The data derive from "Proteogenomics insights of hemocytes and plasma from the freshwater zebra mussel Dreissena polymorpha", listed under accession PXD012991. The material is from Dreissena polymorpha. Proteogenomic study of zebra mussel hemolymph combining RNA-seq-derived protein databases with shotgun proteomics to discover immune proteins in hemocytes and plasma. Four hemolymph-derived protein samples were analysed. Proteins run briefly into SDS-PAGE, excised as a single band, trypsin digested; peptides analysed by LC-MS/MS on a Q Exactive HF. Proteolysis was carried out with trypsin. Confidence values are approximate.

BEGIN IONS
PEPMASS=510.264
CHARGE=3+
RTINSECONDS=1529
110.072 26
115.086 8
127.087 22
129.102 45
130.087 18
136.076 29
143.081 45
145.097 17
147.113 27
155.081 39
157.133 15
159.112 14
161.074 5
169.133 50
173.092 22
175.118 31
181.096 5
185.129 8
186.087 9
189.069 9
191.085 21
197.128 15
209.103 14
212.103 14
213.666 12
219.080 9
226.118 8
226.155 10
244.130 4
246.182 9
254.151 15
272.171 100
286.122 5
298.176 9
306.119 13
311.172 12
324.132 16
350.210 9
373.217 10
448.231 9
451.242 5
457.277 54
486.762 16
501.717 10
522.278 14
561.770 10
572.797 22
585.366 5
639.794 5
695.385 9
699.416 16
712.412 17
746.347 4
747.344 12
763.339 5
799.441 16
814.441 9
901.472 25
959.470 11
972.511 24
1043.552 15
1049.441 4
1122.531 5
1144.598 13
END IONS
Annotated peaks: y1 (147.113), y2 (246.182), y4 (457.277), y5 (585.366), y6 (699.416), y6 2+ (350.210), y7 (814.441), y8 (901.472), y8 2+ (451.242), y9 (972.511), y9 2+ (486.762), y10 (1043.552), y10 2+ (522.278), y11 (1144.598), y11 2+ (572.797), b2 (189.069), b3 (286.122), y1-H2O (129.102), y1-NH3 (130.087), a2 (161.074), internal-TAA-H2O (226.118), internal-TAA (244.130), internal-GPV (254.151), internal-PVT (298.176), internal-PNV (311.172)
Call: MGPVTAASDNKPNVK
P(correct): 99%
Not ruled out: none found
Modified residues: none | Chemical formula: C64H109N19O22S | Calculated monoisotopic mass: 1527.7715 Da | Matched intensity: 36% | Bond coverage: 12 of 14 | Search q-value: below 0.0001 | From protein: Uncharacterized protein (DPMN_097179, A0A9D4LA33) | Measured neutral mass: 1527.770 Da